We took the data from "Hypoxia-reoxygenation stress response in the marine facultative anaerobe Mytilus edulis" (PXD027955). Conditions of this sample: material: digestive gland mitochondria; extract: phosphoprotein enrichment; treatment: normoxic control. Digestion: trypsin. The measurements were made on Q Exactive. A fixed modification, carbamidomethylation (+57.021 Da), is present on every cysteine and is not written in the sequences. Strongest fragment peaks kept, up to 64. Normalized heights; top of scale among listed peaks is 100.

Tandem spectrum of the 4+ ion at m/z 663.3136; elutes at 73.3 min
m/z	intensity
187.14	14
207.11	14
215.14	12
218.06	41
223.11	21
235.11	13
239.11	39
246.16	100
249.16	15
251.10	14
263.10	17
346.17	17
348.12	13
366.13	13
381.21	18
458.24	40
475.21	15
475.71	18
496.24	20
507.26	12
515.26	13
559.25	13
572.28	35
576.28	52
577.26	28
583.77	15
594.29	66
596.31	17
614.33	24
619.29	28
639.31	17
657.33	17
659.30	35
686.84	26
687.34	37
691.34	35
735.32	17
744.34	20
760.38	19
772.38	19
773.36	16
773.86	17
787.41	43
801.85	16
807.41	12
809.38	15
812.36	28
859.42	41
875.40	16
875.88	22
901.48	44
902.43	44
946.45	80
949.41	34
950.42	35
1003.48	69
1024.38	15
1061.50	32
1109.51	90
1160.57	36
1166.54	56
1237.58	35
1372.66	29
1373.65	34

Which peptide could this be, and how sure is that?
KYTNSPPIFDSYAYTDSKNPDAR 0.99

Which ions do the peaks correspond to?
{"y2": 246.16, "y4": 458.24, "y5": 572.28, "y7": 787.41, "y8": 902.43, "y9": 1003.48, "y10": 1166.54, "y10 2+": 583.77, "y11": 1237.58, "y11 2+": 619.29, "y13 2+": 744.34, "y14 2+": 801.85, "b4": 507.26, "b5": 594.29, "b6": 691.34, "b6 2+": 346.17, "b8": 901.48, "b5-H2O": 576.28, "b5-NH3": 577.26, "int YA-CO": 207.11, "int SY-CO": 223.11, "int YA": 235.11, "int SY": 251.10, "int FD": 263.10, "int DSY-H2O": 348.12, "int DSY": 366.13}

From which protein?
MMEL1 (MEDL_17309, A0A8S3R7I6), residues 228 to 250.

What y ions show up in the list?
y2, y4, y5, y7, y8, y9, y10, y11, y13 and y14.